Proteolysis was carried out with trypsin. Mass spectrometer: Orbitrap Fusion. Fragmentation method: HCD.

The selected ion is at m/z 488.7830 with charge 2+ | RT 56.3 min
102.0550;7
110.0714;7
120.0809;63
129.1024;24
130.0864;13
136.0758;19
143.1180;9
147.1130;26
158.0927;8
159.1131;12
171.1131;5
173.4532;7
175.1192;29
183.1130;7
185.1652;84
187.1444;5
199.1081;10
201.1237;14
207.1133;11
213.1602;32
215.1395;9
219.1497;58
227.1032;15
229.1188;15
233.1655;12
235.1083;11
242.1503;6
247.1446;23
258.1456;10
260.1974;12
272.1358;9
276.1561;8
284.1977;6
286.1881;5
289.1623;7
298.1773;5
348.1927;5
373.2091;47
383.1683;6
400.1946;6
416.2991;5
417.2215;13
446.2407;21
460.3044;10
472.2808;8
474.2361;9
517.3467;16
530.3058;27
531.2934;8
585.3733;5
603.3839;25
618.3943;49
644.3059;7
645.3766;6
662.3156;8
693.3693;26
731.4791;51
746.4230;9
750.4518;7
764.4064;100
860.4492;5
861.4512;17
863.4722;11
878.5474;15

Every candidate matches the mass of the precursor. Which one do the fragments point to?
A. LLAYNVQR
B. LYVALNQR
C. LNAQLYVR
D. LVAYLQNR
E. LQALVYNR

Option D.

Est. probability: 0.99
What each peak is: y1 175.1192, y2 289.1623, y3 417.2215, y4 530.3058, y5 693.3693, y6 764.4064, y7 863.4722, b2 213.1602, b3 284.1977, y1-NH3 158.0927, y2-NH3 272.1358, y3-NH3 400.1946, a2 185.1652, internal AYL 348.1927, Imm-Y 136.0758
Probable co-eluting peptide: VFLTTLRK/2 at m/z 489.31, with y1 147.1130, b2 247.1446, y3 416.2991, y4 517.3467, y5 618.3943, y6 731.4791, y7 878.5474